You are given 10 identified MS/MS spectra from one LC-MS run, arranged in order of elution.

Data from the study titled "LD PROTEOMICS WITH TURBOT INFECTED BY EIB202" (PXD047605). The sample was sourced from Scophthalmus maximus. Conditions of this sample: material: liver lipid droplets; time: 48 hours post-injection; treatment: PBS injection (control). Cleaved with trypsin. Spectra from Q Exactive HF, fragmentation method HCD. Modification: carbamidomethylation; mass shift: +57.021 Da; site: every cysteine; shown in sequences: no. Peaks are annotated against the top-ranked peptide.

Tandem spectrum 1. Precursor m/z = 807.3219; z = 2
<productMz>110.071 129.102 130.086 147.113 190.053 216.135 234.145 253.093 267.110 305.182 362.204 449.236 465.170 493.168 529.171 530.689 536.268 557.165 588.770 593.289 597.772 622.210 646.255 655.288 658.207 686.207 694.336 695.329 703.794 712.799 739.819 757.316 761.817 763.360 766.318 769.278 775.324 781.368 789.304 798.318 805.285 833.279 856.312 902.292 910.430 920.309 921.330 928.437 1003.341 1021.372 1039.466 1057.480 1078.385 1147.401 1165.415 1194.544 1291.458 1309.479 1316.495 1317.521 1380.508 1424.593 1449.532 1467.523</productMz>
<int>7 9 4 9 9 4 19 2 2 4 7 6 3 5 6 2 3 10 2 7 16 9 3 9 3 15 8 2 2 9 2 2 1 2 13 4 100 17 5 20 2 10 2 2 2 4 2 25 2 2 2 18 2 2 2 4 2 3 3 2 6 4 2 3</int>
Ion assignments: y1 at 147.113 | y2 at 234.145 | y3 at 305.182 | y4 at 362.204 | y5 at 449.236 | y6 at 536.268 | y7 at 593.289 | y8 at 694.336 | y9 at 781.368 | y10 at 928.437 | y11 at 1057.480 | y12 at 1194.544 | y12++ at 597.772 | y13++ at 655.288 | y14 at 1424.593 | y14++ at 712.799 | b1 at 190.053 | b4 at 557.165 | b5 at 686.207 | b6 at 833.279 | b7 at 920.309 | b9 at 1078.385 | b10 at 1165.415 | b13 at 1380.508 | b14 at 1467.523 | y1-H2O at 129.102 | y1-NH3 at 130.086 | y2-H2O at 216.135 | y9-H2O at 763.360 | y10-H2O at 910.430 | y11-H2O at 1039.466 | y12-H2O++ at 588.770 | y14-H2O++ at 703.794 | b4-CH4SO at 493.168 | b5-CH4SO at 622.210 | b6-CH4SO at 769.278 | b7-CH4SO at 856.312 | b7-H2O at 902.292 | b8-H2O at 1003.341 | b9-H2O++ at 530.689 | b10-H2O at 1147.401 | b12-H2O at 1291.458 | b13-CH4SO at 1316.495 | b14-H2O at 1449.532 | a4 at 529.171 | a6 at 805.285 | parent-CH4SO++ at 775.324 | parent-H2O++ at 798.318 | internal-DH at 253.093 | internal-HE at 267.110 | immonium H at 110.071
Likeliest peptide: [Acetyl]-M[Oxidation]DDHEFSTGSSGASK
Conf.: 0.99
Next best: none
Matched intensity: 91%

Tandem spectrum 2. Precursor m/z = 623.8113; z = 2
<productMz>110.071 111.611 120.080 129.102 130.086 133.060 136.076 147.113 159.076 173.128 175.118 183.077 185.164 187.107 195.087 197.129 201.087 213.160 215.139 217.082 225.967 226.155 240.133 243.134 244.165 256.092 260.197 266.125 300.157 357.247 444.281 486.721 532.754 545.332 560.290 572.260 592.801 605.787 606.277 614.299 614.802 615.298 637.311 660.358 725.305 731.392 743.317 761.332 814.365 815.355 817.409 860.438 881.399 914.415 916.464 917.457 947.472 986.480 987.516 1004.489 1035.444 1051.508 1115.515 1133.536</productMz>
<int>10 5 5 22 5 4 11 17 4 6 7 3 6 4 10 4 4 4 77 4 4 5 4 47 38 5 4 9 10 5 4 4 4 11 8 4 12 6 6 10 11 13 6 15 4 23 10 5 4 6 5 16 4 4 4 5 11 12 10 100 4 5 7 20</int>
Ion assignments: y1 at 147.113 | y2 at 244.165 | y3 at 357.247 | y4 at 444.281 | y5 at 545.332 | y6 at 660.358 | y7 at 731.392 | y8 at 860.438 | y9 at 947.472 | y10 at 1004.489 | y11 at 1133.536 | b2 at 243.134 | b3 at 300.157 | y1-H2O at 129.102 | y1-NH3 at 130.086 | y2-H2O at 226.155 | y10-H2O at 986.480 | y11-H2O at 1115.515 | a2 at 215.139 | parent-H2O++ at 614.802 | parent-NH3++ at 615.298 | internal-EA-H2O at 183.077 | internal-EA at 201.087 | internal-SE at 217.082
Likeliest peptide: LEGSEADTSLPK
Conf.: 0.99
Next best: none
Matched intensity: 67%

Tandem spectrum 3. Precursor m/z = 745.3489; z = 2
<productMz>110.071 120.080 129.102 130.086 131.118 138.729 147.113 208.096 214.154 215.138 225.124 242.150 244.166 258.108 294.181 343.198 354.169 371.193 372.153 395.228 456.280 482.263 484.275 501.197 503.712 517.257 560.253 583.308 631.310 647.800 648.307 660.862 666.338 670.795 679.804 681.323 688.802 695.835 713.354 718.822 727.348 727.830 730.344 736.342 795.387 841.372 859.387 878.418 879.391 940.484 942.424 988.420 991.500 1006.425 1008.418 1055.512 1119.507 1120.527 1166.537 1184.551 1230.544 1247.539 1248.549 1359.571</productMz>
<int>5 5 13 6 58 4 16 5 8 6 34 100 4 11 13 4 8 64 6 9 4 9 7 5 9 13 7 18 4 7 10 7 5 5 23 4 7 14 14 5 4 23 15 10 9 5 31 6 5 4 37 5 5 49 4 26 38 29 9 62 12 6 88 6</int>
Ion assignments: y1 at 147.113 | y2 at 294.181 | y3 at 395.228 | y4 at 482.263 | y5 at 583.308 | y6 at 730.344 | y7 at 859.387 | y8 at 1006.425 | y8++ at 503.712 | y9 at 1119.507 | y9++ at 560.253 | y10 at 1248.549 | y11++ at 688.802 | b2 at 242.150 | b3 at 371.193 | b4 at 484.275 | b5 at 631.310 | y1-H2O at 129.102 | y1-NH3 at 130.086 | y7-CH4SO at 795.387 | y7-H2O at 841.372 | y8-CH4SO at 942.424 | y8-H2O at 988.420 | y9-CH4SO at 1055.512 | y10-CH4SO at 1184.551 | y10-H2O at 1230.544 | y11-NH3 at 1359.571 | y11-H2O++ at 679.804 | b2-NH3 at 225.124 | b3-NH3 at 354.169 | a2 at 214.154 | a3 at 343.198 | a4 at 456.280 | parent-CH4SO++ at 713.354 | parent-H2O++ at 736.342 | internal-QE at 258.108 | immonium F at 120.080
Likeliest peptide: LQEIM[Oxidation]EM[Oxidation]TSTFK
Conf.: 0.99
Next best: none
Matched intensity: 75%

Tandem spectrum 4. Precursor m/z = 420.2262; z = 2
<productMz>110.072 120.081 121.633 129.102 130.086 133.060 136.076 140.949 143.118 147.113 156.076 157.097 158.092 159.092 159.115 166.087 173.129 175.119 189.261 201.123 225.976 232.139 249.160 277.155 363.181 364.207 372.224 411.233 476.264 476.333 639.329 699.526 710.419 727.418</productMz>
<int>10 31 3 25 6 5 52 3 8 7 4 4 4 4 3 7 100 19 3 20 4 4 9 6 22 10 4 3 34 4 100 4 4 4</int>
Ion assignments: y1 at 175.119 | y2 at 232.139 | y3 at 363.181 | y4 at 476.264 | y5 at 639.329 | b2 at 201.123 | y1-NH3 at 158.092 | a2 at 173.129 | internal-LY-CO at 249.160 | internal-LY at 277.155 | immonium Y at 136.076
Likeliest peptide: SLYLMGR
Conf.: 0.99
Next best: none
Matched intensity: 70%

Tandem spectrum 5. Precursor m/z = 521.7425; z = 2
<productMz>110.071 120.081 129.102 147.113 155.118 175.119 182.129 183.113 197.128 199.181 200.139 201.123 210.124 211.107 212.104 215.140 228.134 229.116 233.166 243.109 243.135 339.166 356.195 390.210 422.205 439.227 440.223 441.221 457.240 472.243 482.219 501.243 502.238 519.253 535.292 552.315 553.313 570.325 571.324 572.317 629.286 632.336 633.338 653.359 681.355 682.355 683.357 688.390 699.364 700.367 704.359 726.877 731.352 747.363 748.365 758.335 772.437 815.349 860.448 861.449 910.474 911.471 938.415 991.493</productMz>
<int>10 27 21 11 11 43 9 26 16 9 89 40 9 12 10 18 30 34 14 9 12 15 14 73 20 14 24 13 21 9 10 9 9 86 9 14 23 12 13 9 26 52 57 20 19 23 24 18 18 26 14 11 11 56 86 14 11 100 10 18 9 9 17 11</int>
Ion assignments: y1 at 175.119 | y3 at 482.219 | y4 at 629.286 | y5 at 758.335 | y6 at 815.349 | b2 at 228.134 | b2-H2O at 210.124 | b2-NH3 at 211.107 | a2 at 200.139 | immonium F at 120.081
Likeliest peptide: NLGEFFCR
Conf.: 0.99
Next best: none
Matched intensity: 24%
Looks chimeric with: QVQTLEIDLESQR/3 at m/z 520.27, with b3 at 356.195 | y3 at 390.210 | b4 at 457.240 | y4 at 519.253 | b5 at 570.325 | y5 at 632.336 | b6 at 699.364 | y6 at 747.363 | y7 at 860.448

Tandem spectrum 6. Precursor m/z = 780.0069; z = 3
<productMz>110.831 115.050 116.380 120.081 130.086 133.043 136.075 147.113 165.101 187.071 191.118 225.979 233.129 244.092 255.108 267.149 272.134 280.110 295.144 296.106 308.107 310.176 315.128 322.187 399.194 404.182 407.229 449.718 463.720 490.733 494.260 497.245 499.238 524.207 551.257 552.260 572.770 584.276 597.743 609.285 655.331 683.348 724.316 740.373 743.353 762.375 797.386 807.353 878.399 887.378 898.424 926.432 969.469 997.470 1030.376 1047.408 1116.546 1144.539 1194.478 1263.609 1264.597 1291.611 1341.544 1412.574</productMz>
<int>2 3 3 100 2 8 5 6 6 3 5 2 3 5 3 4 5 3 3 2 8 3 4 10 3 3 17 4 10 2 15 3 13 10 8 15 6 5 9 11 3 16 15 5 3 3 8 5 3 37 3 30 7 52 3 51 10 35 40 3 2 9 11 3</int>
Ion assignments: y1 at 147.113 | y2 at 310.176 | y3 at 407.229 | y4 at 494.260 | y5 at 609.285 | y6 at 724.316 | y7 at 887.378 | y8 at 1047.408 | y8++ at 524.207 | y9 at 1194.478 | y9++ at 597.743 | y10 at 1341.544 | y11 at 1412.574 | b2 at 272.134 | b4 at 497.245 | b5 at 584.276 | b6 at 683.348 | b7 at 740.373 | b8 at 797.386 | b8++ at 399.194 | b9 at 926.432 | b9++ at 463.720 | b10 at 997.470 | b10++ at 499.238 | b11 at 1144.539 | b11++ at 572.770 | b12 at 1291.611 | y1-NH3 at 130.086 | y8-NH3 at 1030.376 | b2-NH3 at 255.108 | a10 at 969.469 | a11 at 1116.546 | a12 at 1263.609 | internal-GG at 115.050 | internal-GE at 187.071 | internal-GGE at 244.092 | internal-FF-CO at 267.149 | internal-FC-CO at 280.110 | internal-FF at 295.144 | internal-FC at 308.107 | internal-GGEA at 315.128 | immonium F at 120.081 | immonium C(cam) at 133.043 | immonium Y at 136.075
Likeliest peptide: DRPQSVGGEAFFCYDDSPYK
Conf.: 0.99
Next best: none
Matched intensity: 87%

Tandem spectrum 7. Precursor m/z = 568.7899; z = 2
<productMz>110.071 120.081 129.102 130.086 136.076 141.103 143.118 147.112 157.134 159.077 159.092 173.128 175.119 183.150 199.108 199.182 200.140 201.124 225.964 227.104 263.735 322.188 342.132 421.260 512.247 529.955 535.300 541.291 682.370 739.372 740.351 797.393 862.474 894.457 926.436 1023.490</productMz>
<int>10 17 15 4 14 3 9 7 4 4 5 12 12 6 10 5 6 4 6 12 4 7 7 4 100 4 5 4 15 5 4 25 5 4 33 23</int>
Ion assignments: y1 at 175.119 | y2 at 322.188 | y3 at 421.260 | y4 at 535.300 | y5 at 682.370 | y6 at 797.393 | y7 at 926.436 | y8 at 1023.490 | y8++ at 512.247 | a2 at 183.150 | internal-PE-CO at 199.108 | internal-PE at 227.104 | internal-PED at 342.132 | immonium F at 120.081
Likeliest peptide: IPEDFNVFR
Conf.: 0.99
Next best: none
Matched intensity: 66%

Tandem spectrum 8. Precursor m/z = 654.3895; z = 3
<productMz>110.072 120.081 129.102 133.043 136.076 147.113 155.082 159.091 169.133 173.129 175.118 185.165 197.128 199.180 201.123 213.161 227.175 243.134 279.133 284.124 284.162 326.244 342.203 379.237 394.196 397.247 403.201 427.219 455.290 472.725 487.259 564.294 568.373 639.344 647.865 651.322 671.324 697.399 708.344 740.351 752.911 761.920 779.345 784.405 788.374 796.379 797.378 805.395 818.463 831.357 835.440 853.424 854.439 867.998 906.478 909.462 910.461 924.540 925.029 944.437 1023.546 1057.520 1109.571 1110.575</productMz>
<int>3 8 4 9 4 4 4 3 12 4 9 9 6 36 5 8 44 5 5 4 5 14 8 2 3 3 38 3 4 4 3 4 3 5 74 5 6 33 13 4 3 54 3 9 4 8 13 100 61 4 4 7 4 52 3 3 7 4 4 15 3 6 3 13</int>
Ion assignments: y1 at 175.118 | y12++ at 647.865 | y13++ at 697.399 | y14++ at 761.920 | y15++ at 818.463 | y16++ at 867.998 | y17++ at 924.540 | b2 at 227.175 | b3 at 326.244 | b5 at 568.373 | y14-H2O++ at 752.911 | a2 at 199.180 | internal-PG at 155.082 | internal-VP-CO at 169.133 | internal-LV-CO at 185.165 | internal-VP at 197.128 | internal-LV at 213.161 | internal-LE at 243.134 | internal-PSV at 284.162 | internal-VLE at 342.203 | internal-PSVL at 397.247 | internal-LVLE at 455.290
Likeliest peptide: LLVLEVPGVAENRPSVLR
Conf.: 0.90
Next best: none
Matched intensity: 56%
Looks chimeric with: LLEEEGICLVPGSGFGQR/3 at m/z 654.33, with y6 at 651.322 | b6 at 671.324 | y7 at 708.344 | b7 at 784.405 | y8 at 805.395 | b8 at 944.437 | b9 at 1057.520

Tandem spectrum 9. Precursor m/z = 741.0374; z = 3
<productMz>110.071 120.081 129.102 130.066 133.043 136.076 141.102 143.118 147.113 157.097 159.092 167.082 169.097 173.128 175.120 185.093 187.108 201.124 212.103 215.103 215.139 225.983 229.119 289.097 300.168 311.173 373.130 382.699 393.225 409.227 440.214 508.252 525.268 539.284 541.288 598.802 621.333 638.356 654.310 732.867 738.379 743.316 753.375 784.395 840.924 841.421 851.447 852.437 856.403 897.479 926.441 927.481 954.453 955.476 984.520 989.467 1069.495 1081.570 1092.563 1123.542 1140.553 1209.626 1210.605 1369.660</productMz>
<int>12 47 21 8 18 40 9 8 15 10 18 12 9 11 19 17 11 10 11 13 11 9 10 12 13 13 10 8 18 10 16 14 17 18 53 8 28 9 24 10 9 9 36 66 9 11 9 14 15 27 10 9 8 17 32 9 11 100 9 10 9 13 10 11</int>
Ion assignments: y1 at 175.120 | y3 at 393.225 | y4 at 508.252 | y5 at 621.333 | y5++ at 311.173 | y6 at 784.395 | y7 at 897.479 | y8 at 984.520 | y9 at 1081.570 | y9++ at 541.288 | y11 at 1209.626 | y12 at 1369.660 | y17++ at 955.476 | b2 at 215.103 | b5 at 525.268 | b6 at 654.310 | b7 at 753.375 | b8 at 852.437 | b10 at 1069.495 | b11 at 1140.553 | a2 at 187.108 | internal-AP-CO at 141.102 | internal-PS-CO at 157.097 | internal-PS-H2O at 167.082 | internal-AP at 169.097 | internal-SI-CO at 173.128 | internal-PS at 185.093 | internal-SI at 201.124 | internal-PN at 212.103 | internal-VE at 229.119 | internal-CGA at 289.097 | internal-PNVE at 440.214 | internal-PNVEV at 539.284 | immonium F at 120.081 | immonium C(cam) at 133.043 | immonium Y at 136.076
Likeliest peptide: VDPNVEVVCGAPSIYLDFAR
Conf.: 0.99
Next best: none
Matched intensity: 73%

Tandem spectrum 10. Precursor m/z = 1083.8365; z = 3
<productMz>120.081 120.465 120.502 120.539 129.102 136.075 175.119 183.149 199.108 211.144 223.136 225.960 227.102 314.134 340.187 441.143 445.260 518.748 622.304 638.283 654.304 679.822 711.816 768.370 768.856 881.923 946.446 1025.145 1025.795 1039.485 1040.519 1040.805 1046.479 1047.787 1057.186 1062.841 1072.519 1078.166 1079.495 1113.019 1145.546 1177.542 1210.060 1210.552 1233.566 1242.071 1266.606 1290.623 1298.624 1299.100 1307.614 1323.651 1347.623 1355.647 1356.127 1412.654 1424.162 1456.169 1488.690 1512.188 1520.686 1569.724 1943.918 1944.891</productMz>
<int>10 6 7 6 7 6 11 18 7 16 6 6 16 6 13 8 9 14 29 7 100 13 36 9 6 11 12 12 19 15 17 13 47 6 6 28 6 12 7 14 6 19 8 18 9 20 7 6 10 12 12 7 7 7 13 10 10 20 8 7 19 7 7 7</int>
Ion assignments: y1 at 175.119 | y3 at 445.260 | y3++ at 223.136 | y8++ at 518.748 | y11 at 1307.614 | y11++ at 654.304 | b2 at 211.144 | b3 at 340.187 | b12 at 1488.690 | y10-NH3 at 1233.566 | y11-CH4SO++ at 622.304 | b6-NH3 at 638.283 | a2 at 183.149 | parent-NH3+++ at 1078.166 | internal-PES at 314.134 | immonium F at 120.081
Likeliest peptide: LPESNNLEEFWENLINGVDM[Oxidation]VTEDNRR
Conf.: 0.90
Next best: none
Matched intensity: 33%